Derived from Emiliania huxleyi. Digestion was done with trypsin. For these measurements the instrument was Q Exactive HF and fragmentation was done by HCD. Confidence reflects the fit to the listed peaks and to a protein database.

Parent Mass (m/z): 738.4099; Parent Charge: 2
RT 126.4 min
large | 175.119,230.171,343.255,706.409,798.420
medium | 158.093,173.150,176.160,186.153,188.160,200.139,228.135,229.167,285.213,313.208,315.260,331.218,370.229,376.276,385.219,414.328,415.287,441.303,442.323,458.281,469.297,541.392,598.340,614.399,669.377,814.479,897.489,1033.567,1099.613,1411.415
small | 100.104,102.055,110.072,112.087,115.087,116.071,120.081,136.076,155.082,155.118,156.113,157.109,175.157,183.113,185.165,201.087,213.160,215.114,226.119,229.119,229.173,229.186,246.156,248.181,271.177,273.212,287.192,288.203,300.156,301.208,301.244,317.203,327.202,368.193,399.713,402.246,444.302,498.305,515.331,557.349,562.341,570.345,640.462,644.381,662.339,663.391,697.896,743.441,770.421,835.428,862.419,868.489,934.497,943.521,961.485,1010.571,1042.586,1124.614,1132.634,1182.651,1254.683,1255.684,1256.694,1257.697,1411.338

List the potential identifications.
(tmt)-M(ox)GVEAEVINLR 99%

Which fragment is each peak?
ion	m/z
y1	175.119
y2	288.203
y3	402.246
y4	515.331
y5	614.399
y6	743.441
y7	814.479
y8	943.521
y9	1042.586
y10	1099.613
b4	662.339
b6	862.419
b7	961.485
y1-H2O	157.109
y1-NH3	158.093
y2-NH3	271.177
y3-NH3	385.219
y4-NH3	498.305
b2-CH4SO	370.229
b3-CH4SO	469.297
b4-CH4SO	598.340
b5-CH4SO	669.377
b6-CH4SO	798.420
b7-CH4SO	897.489
b8-CH4SO	1010.571
b9-CH4SO	1124.614
precursor-CH4SO++	706.409
immonium E	102.055
immonium R-NH3	112.087
cleaved tag	230.171

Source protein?
Pyruvate dehydrogenase E1 component subunit beta (EMIHUDRAFT_434751, R1F548), residues 261 to 271; number of other genes with the same peptide: 3.